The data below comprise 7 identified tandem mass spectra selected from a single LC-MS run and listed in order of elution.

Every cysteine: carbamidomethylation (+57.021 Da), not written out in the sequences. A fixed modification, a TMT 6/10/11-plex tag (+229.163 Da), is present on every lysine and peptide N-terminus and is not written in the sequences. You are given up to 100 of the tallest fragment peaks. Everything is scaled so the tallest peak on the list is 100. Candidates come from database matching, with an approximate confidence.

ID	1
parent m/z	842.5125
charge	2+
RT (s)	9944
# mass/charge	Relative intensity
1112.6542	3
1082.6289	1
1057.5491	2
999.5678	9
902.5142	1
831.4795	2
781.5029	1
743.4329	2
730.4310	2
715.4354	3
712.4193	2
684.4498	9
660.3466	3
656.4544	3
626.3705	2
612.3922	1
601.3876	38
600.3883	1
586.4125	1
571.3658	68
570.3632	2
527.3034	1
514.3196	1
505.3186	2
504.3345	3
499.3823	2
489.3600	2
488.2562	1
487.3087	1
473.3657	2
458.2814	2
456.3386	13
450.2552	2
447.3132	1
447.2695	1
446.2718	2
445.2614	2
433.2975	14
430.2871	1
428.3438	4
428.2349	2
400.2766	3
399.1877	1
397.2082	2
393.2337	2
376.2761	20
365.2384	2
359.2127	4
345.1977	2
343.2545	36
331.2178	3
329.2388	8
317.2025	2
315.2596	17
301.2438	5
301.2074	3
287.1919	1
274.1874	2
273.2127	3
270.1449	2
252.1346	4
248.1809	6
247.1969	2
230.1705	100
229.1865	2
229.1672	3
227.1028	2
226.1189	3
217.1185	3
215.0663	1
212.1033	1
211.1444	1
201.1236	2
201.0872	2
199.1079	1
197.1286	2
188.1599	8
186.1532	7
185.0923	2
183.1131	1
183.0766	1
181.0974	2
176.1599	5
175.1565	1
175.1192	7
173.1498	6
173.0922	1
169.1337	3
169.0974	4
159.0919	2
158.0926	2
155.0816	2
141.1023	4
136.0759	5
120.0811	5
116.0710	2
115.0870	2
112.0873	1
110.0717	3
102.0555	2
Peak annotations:
376.2761  y_1+ +K
433.2975  y_2+ +G
504.3345  y_3+ +A
601.3876  y_4+ +P
730.4310  y_5+ +E
831.4795  y_6+ +T
902.5142  y_7+ +A
999.5678  y_8+ +P
1112.6542  y_9+ +L
343.2545  b_1+ +L
456.3386  b_2+ +I
571.3658  b_3+ +D
684.4498  b_4+ +L
781.5029  b_5+ +P
1082.6289  b_8+ +ATE
487.3087  y_3-NH3+
712.4193  y_5-H2O+
315.2596  a_1+
428.3438  a_2+
656.4544  a_4+
141.1023  int(PA-CO)
155.0816  int(AT-H2O)
169.0974  int(PA)
173.0922  int(AT)
199.1079  int(EP-CO)
211.1444  int(LP)
226.1189  int(PAG)
227.1028  int(EP)
252.1346  int(PAT-H2O)
270.1449  int(PAT)
397.2082  int(DLPA)
399.1877  int(PATE)
102.0555  immonium E
230.1705  whole tag
Likeliest peptide: LIDLPATEPAGK picked at isotope +1
Assignment confidence: 0.99
Elemental formula: C71[13C]8H133N15[15N]2O22; Cleavages seen: 11 of 11; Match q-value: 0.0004; Neutral mass: 1683.010 Da (M+1 peak); Order not shown by the fragments: none

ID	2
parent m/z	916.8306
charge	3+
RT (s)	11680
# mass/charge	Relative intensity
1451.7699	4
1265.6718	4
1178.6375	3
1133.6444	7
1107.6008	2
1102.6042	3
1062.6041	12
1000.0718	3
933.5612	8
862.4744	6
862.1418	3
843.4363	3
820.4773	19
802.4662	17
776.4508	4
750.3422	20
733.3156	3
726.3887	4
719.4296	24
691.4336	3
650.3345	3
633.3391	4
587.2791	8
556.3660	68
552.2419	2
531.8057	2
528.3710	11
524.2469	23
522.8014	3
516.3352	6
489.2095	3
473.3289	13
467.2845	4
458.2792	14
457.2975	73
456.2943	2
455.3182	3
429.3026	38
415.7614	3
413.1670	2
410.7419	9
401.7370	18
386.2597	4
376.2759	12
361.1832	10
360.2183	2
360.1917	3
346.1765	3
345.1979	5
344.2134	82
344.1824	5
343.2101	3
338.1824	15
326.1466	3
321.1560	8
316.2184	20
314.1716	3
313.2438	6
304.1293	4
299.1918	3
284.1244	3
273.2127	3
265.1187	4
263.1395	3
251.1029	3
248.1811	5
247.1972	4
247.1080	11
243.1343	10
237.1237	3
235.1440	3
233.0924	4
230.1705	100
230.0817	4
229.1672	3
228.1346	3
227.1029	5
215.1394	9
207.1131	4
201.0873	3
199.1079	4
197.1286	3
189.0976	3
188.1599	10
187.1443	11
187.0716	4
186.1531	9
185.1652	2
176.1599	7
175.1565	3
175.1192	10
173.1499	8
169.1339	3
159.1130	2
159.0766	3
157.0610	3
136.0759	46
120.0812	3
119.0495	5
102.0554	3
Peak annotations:
338.1824  y_2+ +RY
524.2469  y_4+ +GE
750.3422  y_6+ +PE
1107.6008  y_7+ +K
1178.6375  y_8+ +A
1265.6718  y_9+ +S
633.3391  y_9++
1451.7699  y_11+ +SV
726.3887  y_11++
843.4363  y_13++ +AY
344.2134  b_1+ +N
457.2975  b_2+ +L
556.3660  b_3+ +V
719.4296  b_4+ +Y
820.4773  b_5+ +T
933.5612  b_6+ +L
1062.6041  b_7+ +E
1133.6444  b_8+ +A
321.1560  y_2-NH3+
733.3156  y_6-NH3+
802.4662  b_5-H2O+
316.2184  a_1+
429.3026  a_2+
528.3710  a_3+
691.4336  a_4+
159.0766  int(SA)
187.0716  int(EG)
187.1443  int(TL-CO)
197.1286  int(TL-H2O)
199.1079  int(PE-CO)
201.0873  int(EA)
215.1394  int(TL)
227.1029  int(PE)
233.0924  int(YS-H2O)
235.1440  int(VY-CO)
237.1237  int(YT-CO)
243.1343  int(LE)
247.1080  int(YT-H2O)
251.1029  int(YS)
263.1395  int(VY)
265.1187  int(YT)
284.1244  int(PEG)
314.1716  int(LEA)
344.1824  int(TLE)
413.1670  int(PEGE)
455.3182  int(KP)
516.3352  int(SAK)
102.0554  immonium E
136.0759  immonium Y
230.1705  whole tag
Likeliest peptide: NLVYTLEAYSVSAKPEGERY picked at isotope +1
Assignment confidence: 0.99
Elemental formula: C119[13C]8H197N27[15N]2O38; Cleavages seen: 15 of 19; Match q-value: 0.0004; Neutral mass: 2747.470 Da (M+1 peak); Order not shown by the fragments: S10-V11, P15-E16, G17-E18, R19-Y20

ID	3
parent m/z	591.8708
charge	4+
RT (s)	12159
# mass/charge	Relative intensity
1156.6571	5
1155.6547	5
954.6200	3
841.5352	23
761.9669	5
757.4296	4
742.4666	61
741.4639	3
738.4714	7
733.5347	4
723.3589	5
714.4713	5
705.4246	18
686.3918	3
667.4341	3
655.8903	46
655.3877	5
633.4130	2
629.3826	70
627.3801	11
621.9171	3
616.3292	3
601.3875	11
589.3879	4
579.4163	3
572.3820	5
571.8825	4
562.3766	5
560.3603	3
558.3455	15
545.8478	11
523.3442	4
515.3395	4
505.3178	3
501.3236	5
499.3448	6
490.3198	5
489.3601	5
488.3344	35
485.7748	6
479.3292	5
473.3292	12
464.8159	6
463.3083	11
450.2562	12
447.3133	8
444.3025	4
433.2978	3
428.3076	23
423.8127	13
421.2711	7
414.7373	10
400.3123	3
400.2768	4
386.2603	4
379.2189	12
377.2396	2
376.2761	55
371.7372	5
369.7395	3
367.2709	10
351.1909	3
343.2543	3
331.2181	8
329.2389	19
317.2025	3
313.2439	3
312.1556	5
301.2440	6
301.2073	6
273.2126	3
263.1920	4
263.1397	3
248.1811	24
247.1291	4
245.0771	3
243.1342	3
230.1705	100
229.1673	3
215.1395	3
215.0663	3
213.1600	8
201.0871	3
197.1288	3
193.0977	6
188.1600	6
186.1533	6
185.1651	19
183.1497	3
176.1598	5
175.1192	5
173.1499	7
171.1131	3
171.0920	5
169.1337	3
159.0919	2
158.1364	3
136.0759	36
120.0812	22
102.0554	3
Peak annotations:
376.2761  y_1+ +K
733.5347  y_2+ +K
367.2709  y_2++
423.8127  y_3++ +I
488.3344  y_4++ +E
545.8478  y_5++ +D
627.3801  y_6++ +Y
655.8903  y_7++ +G
705.4246  y_8++ +V
761.9669  y_9++ +L
331.2181  b_1+ +T
444.3025  b_2+ +L
501.3236  b_3+ +G
558.3455  b_4+ +G
629.3826  b_5+ +A
742.4666  b_6+ +L
841.5352  b_7+ +V
954.6200  b_8+ +L
479.3292  y_4-H2O++
473.3292  a_3+
601.3875  a_5+
714.4713  a_6+
171.1131  int(LG)
185.1651  int(LV-CO)
213.1600  int(LV)
215.1395  int(EI-CO)
243.1342  int(EI)
245.0771  int(DE)
102.0554  immonium E
136.0759  immonium Y
230.1705  whole tag
Likeliest peptide: TLGGALVLVGYDEIKK picked at isotope +1
Assignment confidence: 0.99
Elemental formula: C101[13C]12H190N21[15N]3O29; Cleavages seen: 15 of 15; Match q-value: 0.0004; Neutral mass: 2363.454 Da (M+1 peak); Order not shown by the fragments: none

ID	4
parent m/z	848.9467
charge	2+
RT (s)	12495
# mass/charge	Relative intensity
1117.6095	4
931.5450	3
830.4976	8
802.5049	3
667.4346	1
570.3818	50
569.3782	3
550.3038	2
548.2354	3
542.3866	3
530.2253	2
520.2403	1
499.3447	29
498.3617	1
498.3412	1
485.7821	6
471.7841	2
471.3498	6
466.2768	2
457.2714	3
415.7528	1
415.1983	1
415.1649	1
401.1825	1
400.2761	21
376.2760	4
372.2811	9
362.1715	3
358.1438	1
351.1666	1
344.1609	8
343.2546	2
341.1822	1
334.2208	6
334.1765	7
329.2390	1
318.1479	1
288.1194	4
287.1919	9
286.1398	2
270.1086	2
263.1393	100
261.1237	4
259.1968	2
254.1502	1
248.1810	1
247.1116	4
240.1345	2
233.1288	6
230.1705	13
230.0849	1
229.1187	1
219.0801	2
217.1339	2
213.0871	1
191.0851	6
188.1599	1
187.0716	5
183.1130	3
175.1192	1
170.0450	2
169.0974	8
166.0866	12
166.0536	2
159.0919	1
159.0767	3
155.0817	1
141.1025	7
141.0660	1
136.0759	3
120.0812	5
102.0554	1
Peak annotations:
166.0866  y_1+ +F
263.1393  y_2+ +P
334.1765  y_3+ +A
287.1919  b_1+ +G
400.2761  b_2+ +L
499.3447  b_3+ +V
570.3818  b_4+ +A
667.4346  b_5+ +P
830.4976  b_6+ +Y
931.5450  b_7+ +T
1117.6095  b_9+ +GE
259.1968  a_1+
372.2811  a_2+
471.3498  a_3+
542.3866  a_4+
802.5049  a_6+
141.0660  int(TG-H2O)
141.1025  int(AP-CO)
159.0767  int(TG)
169.0974  int(AP)
187.0716  int(GE)
191.0851  int(M[+15.9949]A-CO)
219.0801  int(M[+15.9949]A)
229.1187  int(EV)
233.1288  int(PY-CO)
247.1116  int(VM[+15.9949])
261.1237  int(PY)
270.1086  int(TGE-H2O)
286.1398  int(GEV)
288.1194  int(TGE)
318.1479  int(VM[+15.9949]A)
344.1609  int(PYT-H2O)
362.1715  int(PYT)
415.1983  int(VM[+15.9949]AP)
548.2354  int(PYTGE)
102.0554  immonium E
120.0812  immonium F
136.0759  immonium Y
230.1705  whole tag
Likeliest peptide: GLVAPYTGEVM[+15.9949]APF
Assignment confidence: 0.99
Elemental formula: C76[13C]4H122N15[15N]O22S; Cleavages seen: 11 of 13; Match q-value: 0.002; Neutral mass: 1695.879 Da; Order not shown by the fragments: G8-E9, V10-M11

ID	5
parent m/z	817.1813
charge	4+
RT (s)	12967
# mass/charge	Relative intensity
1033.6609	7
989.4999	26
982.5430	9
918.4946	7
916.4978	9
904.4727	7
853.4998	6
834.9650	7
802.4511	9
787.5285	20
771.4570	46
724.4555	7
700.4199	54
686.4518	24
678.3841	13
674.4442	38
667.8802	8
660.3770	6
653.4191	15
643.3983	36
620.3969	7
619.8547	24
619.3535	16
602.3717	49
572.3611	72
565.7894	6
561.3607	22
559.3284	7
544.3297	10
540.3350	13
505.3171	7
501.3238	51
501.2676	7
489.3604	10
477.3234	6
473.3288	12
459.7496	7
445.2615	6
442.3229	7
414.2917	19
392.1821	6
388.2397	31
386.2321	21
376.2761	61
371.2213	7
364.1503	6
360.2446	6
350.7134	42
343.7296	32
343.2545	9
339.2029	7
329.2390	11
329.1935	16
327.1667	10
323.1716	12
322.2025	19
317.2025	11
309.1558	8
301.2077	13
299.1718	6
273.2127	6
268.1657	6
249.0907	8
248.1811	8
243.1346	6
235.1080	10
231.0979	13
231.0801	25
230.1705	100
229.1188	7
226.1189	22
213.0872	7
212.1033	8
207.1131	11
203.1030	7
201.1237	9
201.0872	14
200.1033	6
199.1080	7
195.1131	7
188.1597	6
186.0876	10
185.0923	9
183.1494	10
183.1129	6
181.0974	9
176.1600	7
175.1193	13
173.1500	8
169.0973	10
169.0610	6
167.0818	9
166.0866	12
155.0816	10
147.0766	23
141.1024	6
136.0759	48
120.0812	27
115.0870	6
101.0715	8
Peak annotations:
175.1193  y_1+ +R
329.1935  y_3+ +PG
686.4518  y_4+ +K
343.7296  y_4++
678.3841  y_11++
834.9650  y_14++ +AEL
916.4978  y_15++ +Y
317.2025  b_1+ +S
388.2397  b_2+ +A
501.3238  b_3+ +L
572.3611  b_4+ +A
643.3983  b_5+ +A
700.4199  b_6+ +G
771.4570  b_7+ +A
918.4946  b_8+ +M[+15.9949]
360.2446  a_2+
473.3288  a_3+
200.1033  int(AAG)
299.1718  int(LGQ)
364.1503  int(YAE)
101.0715  immonium Q
136.0759  immonium Y
230.1705  whole tag
Likeliest peptide: SALAAGAM[+15.9949]TEADVYAELGQVVNGDKPGR picked at isotope +1
Assignment confidence: 0.99
Elemental formula: C134[13C]8H232N36[15N]2O47S; Cleavages seen: 14 of 27; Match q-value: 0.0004; Neutral mass: 3264.696 Da (M+1 peak); Order not shown by the fragments: T9-V13, A15-L17, G18-D24, P26-G27

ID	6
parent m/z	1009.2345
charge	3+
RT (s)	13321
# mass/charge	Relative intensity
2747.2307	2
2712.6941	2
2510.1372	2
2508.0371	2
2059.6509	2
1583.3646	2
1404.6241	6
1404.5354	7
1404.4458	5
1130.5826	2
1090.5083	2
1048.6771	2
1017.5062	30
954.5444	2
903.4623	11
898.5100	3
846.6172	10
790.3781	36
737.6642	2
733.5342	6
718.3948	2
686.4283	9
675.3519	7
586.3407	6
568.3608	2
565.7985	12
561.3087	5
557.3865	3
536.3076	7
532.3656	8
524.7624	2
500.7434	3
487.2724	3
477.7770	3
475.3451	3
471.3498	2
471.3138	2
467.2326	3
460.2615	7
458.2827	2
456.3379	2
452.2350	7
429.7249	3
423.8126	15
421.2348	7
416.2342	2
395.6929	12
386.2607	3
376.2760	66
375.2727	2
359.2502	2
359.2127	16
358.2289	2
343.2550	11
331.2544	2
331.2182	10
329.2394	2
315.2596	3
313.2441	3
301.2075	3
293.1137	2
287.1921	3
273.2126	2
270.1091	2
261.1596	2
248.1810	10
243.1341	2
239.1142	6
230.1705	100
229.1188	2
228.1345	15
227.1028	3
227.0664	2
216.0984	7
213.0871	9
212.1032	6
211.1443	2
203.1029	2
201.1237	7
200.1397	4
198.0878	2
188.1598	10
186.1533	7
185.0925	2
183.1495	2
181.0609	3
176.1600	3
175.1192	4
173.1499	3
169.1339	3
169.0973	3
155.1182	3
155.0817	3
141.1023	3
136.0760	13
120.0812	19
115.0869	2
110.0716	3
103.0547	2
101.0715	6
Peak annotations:
376.2760  y_1+ +K
733.5342  y_2+ +K
846.6172  y_3+ +L
423.8126  y_3++
1048.6771  y_5+ +SD
568.3608  y_6++ +S
359.2127  b_1+ +E
460.2615  b_2+ +T
561.3087  b_3+ +T
675.3519  b_4+ +N
790.3781  b_5+ +D
903.4623  b_6+ +I
1017.5062  b_7+ +N
1130.5826  b_8+ +I
359.2502  y_1-NH3+
331.2182  a_1+
101.0715  immonium Q
120.0812  immonium F
230.1705  whole tag
Likeliest peptide: ETTNDINIVSQFLANSSDLKK picked at isotope +1
Assignment confidence: 0.99
Elemental formula: C124[13C]12H225N30[15N]3O43; Cleavages seen: 13 of 20; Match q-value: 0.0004; Neutral mass: 3024.682 Da (M+1 peak); Order not shown by the fragments: V9-N15, S17-D18

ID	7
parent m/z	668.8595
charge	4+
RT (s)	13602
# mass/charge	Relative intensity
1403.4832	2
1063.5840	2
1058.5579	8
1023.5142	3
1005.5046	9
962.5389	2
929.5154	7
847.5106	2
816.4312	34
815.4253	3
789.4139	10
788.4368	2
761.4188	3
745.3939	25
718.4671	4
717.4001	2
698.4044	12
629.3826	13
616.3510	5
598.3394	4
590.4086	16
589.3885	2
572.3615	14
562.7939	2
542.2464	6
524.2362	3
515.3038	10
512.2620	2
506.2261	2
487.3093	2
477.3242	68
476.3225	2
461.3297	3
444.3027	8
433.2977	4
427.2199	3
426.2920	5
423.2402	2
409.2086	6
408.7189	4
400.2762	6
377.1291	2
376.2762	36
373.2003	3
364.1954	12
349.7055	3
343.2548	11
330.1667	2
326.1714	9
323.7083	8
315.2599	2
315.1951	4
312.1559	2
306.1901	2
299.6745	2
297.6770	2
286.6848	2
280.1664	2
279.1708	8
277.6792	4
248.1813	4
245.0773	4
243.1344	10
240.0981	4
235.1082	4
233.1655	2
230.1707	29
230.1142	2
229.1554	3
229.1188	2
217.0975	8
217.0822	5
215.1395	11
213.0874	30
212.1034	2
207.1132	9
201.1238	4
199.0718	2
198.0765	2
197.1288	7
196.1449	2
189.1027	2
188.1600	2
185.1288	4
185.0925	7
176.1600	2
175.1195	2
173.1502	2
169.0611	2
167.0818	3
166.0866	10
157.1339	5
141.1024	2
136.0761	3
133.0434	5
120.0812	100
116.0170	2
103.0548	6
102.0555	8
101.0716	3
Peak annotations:
376.2762  y_1+ +K
477.3242  y_2+ +T
590.4086  y_3+ +I
718.4671  y_4+ +Q
847.5106  y_5+ +E
962.5389  y_6+ +D
1063.5840  y_7+ +T
343.2548  b_1+ +L
444.3027  b_2+ +T
572.3615  b_3+ +Q
629.3826  b_4+ +G
789.4139  b_5+ +C
1023.5142  b_7+ +FS
426.2920  b_2-H2O+
1005.5046  b_7-H2O+
315.2599  a_1+
761.4188  a_5+
185.0925  int(PD-CO)
197.1288  int(LT-H2O)
199.0718  int(TD-H2O)
201.1238  int(DL-CO)
207.1132  int(FS-CO)
212.1034  int(TQ-H2O)
213.0874  int(PD)
215.1395  int(LT)
217.0822  int(TD)
217.0975  int(FS-H2O)
229.1188  int(DL)
230.1142  int(TQ)
235.1082  int(FS)
245.0773  int(DE)
312.1559  int(DLT-H2O)
326.1714  int(LPD)
330.1667  int(DLT)
427.2199  int(PDLT)
542.2464  int(PDLTD)
101.0716  immonium Q
102.0555  immonium E
120.0812  immonium F
133.0434  immonium C(cam)
230.1707  whole tag
Likeliest peptide: LTQGCFSFLPDLTDEQITK picked at isotope +1
Assignment confidence: 0.99
Elemental formula: C114[13C]8H193N25[15N]2O37S; Cleavages seen: 13 of 18; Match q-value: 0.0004; Neutral mass: 2671.409 Da (M+1 peak); Order not shown by the fragments: F6-S7, F8-L12

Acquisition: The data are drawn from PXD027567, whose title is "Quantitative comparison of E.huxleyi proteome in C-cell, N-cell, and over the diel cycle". Sample: Emiliania huxleyi. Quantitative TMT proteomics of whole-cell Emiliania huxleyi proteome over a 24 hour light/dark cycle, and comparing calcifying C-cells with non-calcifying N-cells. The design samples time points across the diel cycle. enzyme=trypsin. Setup: Q Exactive HF, HCD.